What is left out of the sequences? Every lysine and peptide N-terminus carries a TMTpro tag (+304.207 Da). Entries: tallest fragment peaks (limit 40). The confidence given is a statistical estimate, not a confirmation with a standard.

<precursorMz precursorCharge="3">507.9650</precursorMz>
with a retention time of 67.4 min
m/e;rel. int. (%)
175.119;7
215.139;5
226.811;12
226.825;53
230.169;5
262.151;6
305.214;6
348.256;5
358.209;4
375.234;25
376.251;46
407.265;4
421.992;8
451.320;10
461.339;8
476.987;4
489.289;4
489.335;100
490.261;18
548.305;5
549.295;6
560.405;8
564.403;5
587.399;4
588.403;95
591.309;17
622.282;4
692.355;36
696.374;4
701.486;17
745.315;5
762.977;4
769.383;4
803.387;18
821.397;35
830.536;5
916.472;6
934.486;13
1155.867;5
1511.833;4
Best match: AIVIETTDLSR
Chance of being right: 99%
Mods: only the fixed ones; Share of listed intensity explained: 75%; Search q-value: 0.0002; Protein: ABC-type daunorubicin resistance ATP-binding protein (drrA, Q6MHF8); Precursor neutral mass: 1520.873 Da; Order not shown by the fragments: none
Peak annotations: {"y1": 175.119, "y2": 262.151, "cleaved tag": 305.214, "a1": 348.256, "y3-NH3": 358.209, "y3": 375.234, "b1": 376.251, "a2": 461.339, "b2": 489.335, "y4": 490.261, "a3": 560.405, "b3": 588.403, "y5": 591.309, "y6": 692.355, "b4": 701.486, "y7-H2O": 803.387, "y7": 821.397, "b5": 830.536, "y8-H2O": 916.472, "y8": 934.486}

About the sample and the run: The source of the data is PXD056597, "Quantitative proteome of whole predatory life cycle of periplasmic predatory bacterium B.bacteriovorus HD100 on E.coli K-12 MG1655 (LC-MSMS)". The sample was obtained from Bdellovibrio bacteriovorus HD100. Experimental condition: strain: HD100 and K-12 MG1655; material: cell pellet; genotype: wild type; medium: Ca/HEPES buffer. Digestion of the proteins employed trypsin. The data come from Orbitrap Fusion Lumos.